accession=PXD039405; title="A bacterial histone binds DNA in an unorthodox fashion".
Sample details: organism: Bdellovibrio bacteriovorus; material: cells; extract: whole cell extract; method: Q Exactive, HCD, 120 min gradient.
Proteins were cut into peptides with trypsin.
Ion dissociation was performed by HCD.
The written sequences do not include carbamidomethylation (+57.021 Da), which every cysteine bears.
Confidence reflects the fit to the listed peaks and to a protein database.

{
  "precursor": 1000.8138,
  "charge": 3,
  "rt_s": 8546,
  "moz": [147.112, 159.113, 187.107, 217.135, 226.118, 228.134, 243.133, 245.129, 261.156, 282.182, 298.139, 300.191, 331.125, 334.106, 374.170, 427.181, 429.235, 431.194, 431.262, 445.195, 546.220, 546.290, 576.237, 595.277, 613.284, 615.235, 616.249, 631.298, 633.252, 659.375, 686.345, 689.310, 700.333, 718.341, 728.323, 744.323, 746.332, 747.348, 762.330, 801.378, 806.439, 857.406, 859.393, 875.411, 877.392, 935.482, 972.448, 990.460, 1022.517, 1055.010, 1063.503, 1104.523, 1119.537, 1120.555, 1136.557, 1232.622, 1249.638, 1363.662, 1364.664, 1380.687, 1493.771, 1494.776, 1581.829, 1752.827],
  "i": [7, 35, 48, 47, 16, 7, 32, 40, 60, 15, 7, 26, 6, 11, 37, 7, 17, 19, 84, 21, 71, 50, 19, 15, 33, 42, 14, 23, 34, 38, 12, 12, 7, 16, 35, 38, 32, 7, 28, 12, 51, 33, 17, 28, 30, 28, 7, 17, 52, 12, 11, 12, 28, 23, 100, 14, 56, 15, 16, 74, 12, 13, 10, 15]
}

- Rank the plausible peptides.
  SVLESDMLPFEGDSIMINSEFLDGLNK
Conf.: 99%

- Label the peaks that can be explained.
    147.11 y1
  261.16 y2
  431.26 y4
  546.29 y5
  659.38 y6
  806.44 y7
  935.48 y8
  1022.52 y9
  1136.56 y10
  1249.64 y11
  1380.69 y12
  1493.77 y13
  1752.83 y16
  1063.50 y19++
  187.11 b2
  300.19 b3
  429.24 b4
  631.30 b6
  762.33 b7
  875.41 b8
  1119.54 b10
  1232.62 y11-NH3
  1363.66 y12-NH3
  1055.01 y19-NH3++
  282.18 b3-H2O
  613.28 b6-H2O
  744.32 b7-H2O
  857.41 b8-H2O
  159.11 a2
  217.14 int. ML-CO
  228.13 int. IN
  243.13 int. LE
  245.13 int. ML
  331.13 int. NSE
  334.11 int. SDM
  374.17 int. PFE
  431.19 int. PFEG
  445.20 int. LESD
  546.22 int. PFEGD
  633.25 int. PFEGDS
  1364.66 y12-NH3 13C
  1494.78 y13 13C